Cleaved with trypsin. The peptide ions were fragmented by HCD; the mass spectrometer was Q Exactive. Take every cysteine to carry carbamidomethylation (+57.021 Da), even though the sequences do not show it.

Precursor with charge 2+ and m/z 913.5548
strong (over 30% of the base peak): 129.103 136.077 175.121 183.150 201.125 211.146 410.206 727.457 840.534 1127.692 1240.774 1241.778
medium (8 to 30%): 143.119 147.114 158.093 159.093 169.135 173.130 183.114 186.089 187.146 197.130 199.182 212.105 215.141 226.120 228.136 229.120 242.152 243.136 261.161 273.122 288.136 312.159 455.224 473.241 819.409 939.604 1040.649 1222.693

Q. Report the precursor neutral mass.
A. In daltons, 1825.095, from (m/z − 1.00728) × 2.

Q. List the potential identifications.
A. LSLSNAISTVLPLTQLR, high, 99%

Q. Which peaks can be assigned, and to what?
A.
* 158.093 = y1-NH3+
* 173.130 = a2+
* 175.121 = y1+
* 183.114 = b2-H2O+
* 201.125 = b2+
* 273.122 = internal-SNA
* 727.457 = y6+
* 840.534 = y7+
* 939.604 = y8+
* 1040.649 = y9+
* 1127.692 = y10+
* 1240.774 = y11+
* 1241.778 = y11+ M+1

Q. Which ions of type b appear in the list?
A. b2.